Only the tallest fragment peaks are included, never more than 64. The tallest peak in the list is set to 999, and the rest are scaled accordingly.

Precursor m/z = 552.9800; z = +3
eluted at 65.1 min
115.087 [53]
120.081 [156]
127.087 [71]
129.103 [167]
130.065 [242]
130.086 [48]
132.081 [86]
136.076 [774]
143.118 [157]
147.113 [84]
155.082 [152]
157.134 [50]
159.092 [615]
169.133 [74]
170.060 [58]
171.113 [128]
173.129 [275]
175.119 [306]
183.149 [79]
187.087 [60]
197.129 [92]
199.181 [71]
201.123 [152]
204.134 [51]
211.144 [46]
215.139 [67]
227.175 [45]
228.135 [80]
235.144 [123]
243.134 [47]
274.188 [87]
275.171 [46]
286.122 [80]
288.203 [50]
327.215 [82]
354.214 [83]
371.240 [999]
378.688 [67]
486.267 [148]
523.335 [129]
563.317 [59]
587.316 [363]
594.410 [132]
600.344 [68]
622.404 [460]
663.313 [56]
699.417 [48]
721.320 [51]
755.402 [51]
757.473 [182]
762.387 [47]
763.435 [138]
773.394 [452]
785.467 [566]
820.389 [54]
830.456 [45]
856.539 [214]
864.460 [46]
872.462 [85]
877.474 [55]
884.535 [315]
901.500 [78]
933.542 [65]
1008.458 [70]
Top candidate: AVRPVVYVWTDPVR, near certain, 99%
PTMs: none; Elemental formula: C78H121N21O19; Calculated monoisotopic mass: 1655.9148 Da; Share of listed intensity explained: 66%; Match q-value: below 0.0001; Protein: PIG-L family deacetylase (MXAN_6192, Q1CZ50); Residues: 494-507; Order not fixed by the main ion series: A1-V2, P4-V5
What each peak is:
- 136.076: Y immonium
- 143.118: a2
- 159.092: W immonium
- 169.133: internal PV-CO
- 171.113: b2
- 175.119: y1
- 197.129: internal PV
- 274.188: y2
- 327.215: b3
- 354.214: y3-NH3
- 371.240: y3
- 378.688: y6-NH3^2
- 486.267: y4
- 523.335: b5
- 587.316: y5
- 594.410: a6
- 622.404: b6
- 757.473: a7
- 773.394: y6
- 785.467: b7
- 856.539: a8
- 872.462: y7
- 884.535: b8

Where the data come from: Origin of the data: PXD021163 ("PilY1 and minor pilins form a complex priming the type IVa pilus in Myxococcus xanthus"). The origin of the sample is Myxococcus xanthus DK 1622. Experimental condition: strain: DK1622 derivative. Proteolytic enzyme: trypsin. These spectra were measured on Q Exactive.